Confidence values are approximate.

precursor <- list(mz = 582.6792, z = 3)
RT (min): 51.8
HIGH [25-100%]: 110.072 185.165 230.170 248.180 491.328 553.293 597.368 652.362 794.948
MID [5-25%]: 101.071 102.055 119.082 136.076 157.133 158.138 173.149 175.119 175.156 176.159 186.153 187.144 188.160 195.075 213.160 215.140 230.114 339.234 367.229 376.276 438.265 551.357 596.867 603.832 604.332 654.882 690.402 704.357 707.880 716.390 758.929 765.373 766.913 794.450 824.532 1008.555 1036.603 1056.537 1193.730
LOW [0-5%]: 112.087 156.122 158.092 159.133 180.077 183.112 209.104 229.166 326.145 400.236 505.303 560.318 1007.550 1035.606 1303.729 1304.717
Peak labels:
* 376.276 = y1+ +K(tmt)
* 491.328 = y4++ +FTK(tmt)
* 1193.730 = y6+ +PD
* 597.368 = y6++
* 654.882 = y7++ +D
* 690.402 = y8++ +A
* 367.229 = b1+ +(tmt)-H
* 438.265 = b2+ +A
* 553.293 = b3+ +D
* 765.373 = b5+ +PD
* 339.234 = a1+
* 110.072 = imm. H
* 230.170 = cleaved tag
Rank 1: (tmt)-HADPDFTK(tmt)K(tmt) - 95%
Chemical formula: C71[13C]12H131N16[15N]3O21
Monoisotopic mass: 1745.0081 Da
Precursor mass error: +4.4 ppm
Protein match: Inter-alpha-trypsin inhibitor heavy chain 2 (ITIH2, A0AAA9RW75)
Protein positions: 647-655
Taxon: Bos taurus
Observed mass: 1745.016 Da
Order taken from the database: P4-D5, F6-K8

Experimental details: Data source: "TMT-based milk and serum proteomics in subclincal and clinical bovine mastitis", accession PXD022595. Organism: Bos taurus. Recorded for this sample: material: serum. Digested with trypsin. The instrument used was Q Exactive.